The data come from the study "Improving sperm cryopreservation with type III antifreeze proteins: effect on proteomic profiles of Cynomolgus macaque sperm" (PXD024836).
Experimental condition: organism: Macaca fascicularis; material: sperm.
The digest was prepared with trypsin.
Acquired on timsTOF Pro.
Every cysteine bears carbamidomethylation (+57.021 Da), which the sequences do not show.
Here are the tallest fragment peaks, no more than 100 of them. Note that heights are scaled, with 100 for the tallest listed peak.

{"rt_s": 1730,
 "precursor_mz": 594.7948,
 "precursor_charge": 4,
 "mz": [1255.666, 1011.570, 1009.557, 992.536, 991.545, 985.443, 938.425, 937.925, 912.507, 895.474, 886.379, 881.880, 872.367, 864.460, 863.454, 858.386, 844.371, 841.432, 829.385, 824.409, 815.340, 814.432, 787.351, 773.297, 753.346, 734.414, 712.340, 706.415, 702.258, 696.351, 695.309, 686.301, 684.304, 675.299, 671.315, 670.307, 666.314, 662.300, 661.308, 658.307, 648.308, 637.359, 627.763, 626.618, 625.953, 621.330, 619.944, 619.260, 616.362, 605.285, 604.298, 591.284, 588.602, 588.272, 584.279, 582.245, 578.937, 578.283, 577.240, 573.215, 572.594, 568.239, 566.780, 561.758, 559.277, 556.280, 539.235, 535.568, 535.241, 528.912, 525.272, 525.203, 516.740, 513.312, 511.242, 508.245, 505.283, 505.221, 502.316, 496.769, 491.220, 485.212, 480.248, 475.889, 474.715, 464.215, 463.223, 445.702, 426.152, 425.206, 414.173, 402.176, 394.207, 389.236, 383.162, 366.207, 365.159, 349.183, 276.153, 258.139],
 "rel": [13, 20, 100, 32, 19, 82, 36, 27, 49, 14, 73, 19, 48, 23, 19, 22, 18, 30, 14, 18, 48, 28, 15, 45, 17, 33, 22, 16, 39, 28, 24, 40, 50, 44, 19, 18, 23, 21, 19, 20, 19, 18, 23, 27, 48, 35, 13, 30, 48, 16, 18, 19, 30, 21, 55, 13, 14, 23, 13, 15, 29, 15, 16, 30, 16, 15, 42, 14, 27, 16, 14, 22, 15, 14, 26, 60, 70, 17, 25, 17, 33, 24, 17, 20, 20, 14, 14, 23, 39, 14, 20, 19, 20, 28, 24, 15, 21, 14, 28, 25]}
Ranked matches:
#1 LCQHFEAVHSGTPVT[-18.0106]NNLLEK [0.85]
#2 something else [0.15]
Elemental formula: C104H162N30O32S
Precursor mass error: -8.0 ppm
Bond coverage: 13 of 20
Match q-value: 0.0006
Neutral mass: 2375.150 Da
Order not shown by the fragments: L1-Q3, S10-T12, V14-N16, E20-K21
Peaks accounted for:
1009.56  y9
985.44  b8
886.38  b7
505.28  y9^2
508.25  PVT[-18.0106]NN internal
684.30  b12^2
912.51  y8
815.34  b6
616.36  y5
675.30  b12-18^2
539.24  b4
686.30  b5
426.15  CQH internal
938.43  b17^2 isotope
621.33  PVT[-18.0106]NNL internal
992.54  y9-17
561.76  b9^2
276.15  y2
389.24  y3
937.93  b17^2
511.24  a4
258.14  y2-18
502.32  y4
485.21  HFEA internal
383.16  HSGT internal
858.39  a7
394.21  PVT[-18.0106]N internal
414.17  HFE internal
658.31  a5
991.55  y9-18
402.18  b3
496.77  y9-17^2
787.35  a6
573.22  CQHF internal
895.47  y8-17